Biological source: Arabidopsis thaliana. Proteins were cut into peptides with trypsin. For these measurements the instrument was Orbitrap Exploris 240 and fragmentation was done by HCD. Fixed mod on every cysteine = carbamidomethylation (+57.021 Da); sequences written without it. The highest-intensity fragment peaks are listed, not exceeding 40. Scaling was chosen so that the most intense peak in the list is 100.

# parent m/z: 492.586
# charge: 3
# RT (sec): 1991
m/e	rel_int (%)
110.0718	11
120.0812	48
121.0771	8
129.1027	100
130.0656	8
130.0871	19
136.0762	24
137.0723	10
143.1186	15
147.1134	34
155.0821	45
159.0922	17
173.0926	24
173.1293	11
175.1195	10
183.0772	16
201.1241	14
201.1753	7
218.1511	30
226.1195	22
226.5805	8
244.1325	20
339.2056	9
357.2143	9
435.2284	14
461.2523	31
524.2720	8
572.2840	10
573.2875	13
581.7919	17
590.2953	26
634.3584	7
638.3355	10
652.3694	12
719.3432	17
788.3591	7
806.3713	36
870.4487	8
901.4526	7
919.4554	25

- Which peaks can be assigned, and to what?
  147.1134 y1 +K, 218.1511 y2 +A, 461.2523 y4 +GW, 590.2953 y5 +E, 719.3432 y6 +E, 806.3713 y7 +S, 919.4554 y8 +L, 581.7919 y10++ +DK, 638.3355 y11++ +L, 129.1027 y1-H2O, 130.0871 y1-NH3, 201.1241 y2-NH3, 572.2840 y5-H2O, 788.3591 y7-H2O, 901.4526 y8-H2O, 183.0772 b2-H2O, 652.3694 b6-H2O, 173.0926 a2, 244.1325 int. DK, 357.2143 int. LDK, 159.0922 Imm-W

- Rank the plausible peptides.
    EALDKLSEEGWAK, high, 99%

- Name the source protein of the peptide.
  (thale cress) hypothetical protein (AN1_LOCUS8576, A0A5S9X0A3), residues 71 to 83; number of other genes with the same peptide: 3.

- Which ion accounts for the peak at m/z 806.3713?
  At m/z 806.3713: y7, corresponding to the last 7 residues (SEEGWAK), charge 1+.

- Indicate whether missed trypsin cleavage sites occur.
  Missed after K5; count 1.

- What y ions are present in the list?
  y1, y2, y4, y5, y6, y7, y8, y10 and y11.